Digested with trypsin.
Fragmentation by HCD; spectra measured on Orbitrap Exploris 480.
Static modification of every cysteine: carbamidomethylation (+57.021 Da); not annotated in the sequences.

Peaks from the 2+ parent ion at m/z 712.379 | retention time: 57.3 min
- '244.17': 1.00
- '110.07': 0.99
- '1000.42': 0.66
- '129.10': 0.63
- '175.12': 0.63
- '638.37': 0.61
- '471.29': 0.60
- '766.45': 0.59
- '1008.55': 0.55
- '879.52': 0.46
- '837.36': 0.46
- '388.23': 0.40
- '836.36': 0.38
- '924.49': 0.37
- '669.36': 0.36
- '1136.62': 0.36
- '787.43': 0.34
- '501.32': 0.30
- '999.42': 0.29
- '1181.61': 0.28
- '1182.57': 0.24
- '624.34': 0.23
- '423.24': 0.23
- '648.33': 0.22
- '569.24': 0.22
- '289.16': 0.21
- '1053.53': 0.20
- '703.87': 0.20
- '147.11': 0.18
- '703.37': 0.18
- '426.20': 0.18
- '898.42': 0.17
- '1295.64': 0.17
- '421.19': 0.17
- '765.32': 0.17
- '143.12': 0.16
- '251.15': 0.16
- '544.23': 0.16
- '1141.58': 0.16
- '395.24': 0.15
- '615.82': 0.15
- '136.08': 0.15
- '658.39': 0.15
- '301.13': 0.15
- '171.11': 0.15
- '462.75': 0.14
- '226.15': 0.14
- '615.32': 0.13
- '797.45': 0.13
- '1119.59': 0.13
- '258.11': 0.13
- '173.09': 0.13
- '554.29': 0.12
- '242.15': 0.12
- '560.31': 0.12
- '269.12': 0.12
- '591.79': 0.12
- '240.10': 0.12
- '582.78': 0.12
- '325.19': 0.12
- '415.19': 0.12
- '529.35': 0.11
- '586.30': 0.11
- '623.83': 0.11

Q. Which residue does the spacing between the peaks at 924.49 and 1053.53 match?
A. A residue mass of 129.04, that of glutamate (E), matches the observed gap of 129.04.

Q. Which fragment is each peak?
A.
immonium H 110.07
y1 175.12
y8^2 462.75
y5 529.35
y10-H2O^2 582.78
y10^2 591.79
y11^2 648.33
y6 658.39
precursor-H2O^2 703.37
precursor-NH3^2 703.87
y7 787.43
y8 924.49
y9 1053.53
y10 1182.57
y11 1295.64

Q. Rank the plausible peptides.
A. KLEEHEEALLGR
Match confidence: 99%
Lower-ranked matches: -
Likely co-fragmented peptide: TALHYAAASDMDR [z=2] - b2 173.09, y3 421.19, b4 423.24, b5 586.30, y7 765.32, y8 836.36, y9 999.42